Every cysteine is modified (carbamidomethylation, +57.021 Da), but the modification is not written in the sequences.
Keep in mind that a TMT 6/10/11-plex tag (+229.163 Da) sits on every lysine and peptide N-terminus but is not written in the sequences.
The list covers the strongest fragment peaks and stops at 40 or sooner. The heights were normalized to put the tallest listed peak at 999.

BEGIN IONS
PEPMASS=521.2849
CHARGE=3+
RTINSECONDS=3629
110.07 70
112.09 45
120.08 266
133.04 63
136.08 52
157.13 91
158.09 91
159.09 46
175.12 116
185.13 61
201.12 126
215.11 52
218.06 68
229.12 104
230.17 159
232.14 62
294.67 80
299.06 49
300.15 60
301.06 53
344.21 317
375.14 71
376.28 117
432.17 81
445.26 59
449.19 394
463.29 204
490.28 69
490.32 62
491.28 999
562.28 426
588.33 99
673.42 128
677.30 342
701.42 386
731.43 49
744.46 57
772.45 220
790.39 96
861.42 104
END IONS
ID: NFPLALDLGCGR
Chance of being right: 99%
PTMs: only the fixed ones
Mass error: +2.8 ppm
Matched intensity: 88%
Bonds covered: 10 of 11
Protein: Arginine-hydroxylase NDUFAF5, mitochondrial (NDUFAF5, Q5TEU4)
Species: Homo sapiens
Residues the ladder does not order: G9-C10
What each peak is:
b2 491.28
y5 562.28
y4 449.19
b4 701.42
y6 677.30
b1 344.21
Imm-F 120.08
b5 772.45
a2 463.29
intact tag 230.17
a4 673.42
int. LD-CO 201.12
y1 175.12
y8 861.42
int. LD 229.12
b3 588.33
y7 790.39
int. LA-CO 157.13
y1-NH3 158.09
y4-NH3 432.17
y3-NH3 375.14
int. GC 218.06
Imm-C(cam) 133.04
y2 232.14
int. LA 185.13
int. ALD 300.15
a5 744.46
y2-NH3 215.11
Imm-R-NH3 112.09

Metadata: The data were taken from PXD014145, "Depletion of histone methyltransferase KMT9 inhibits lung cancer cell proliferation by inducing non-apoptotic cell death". Sampled organism(s): Homo sapiens. Sample details: strain: A549; material: cells; time: 3 days after transfection; medium: DMEM with 10% fetal calf serum; mixed conditions: siControl and siKMT9alpha knock-down, 4 replicates each. Protein cleavage by trypsin. Mass spectrometer Q Exactive, fragmentation HCD.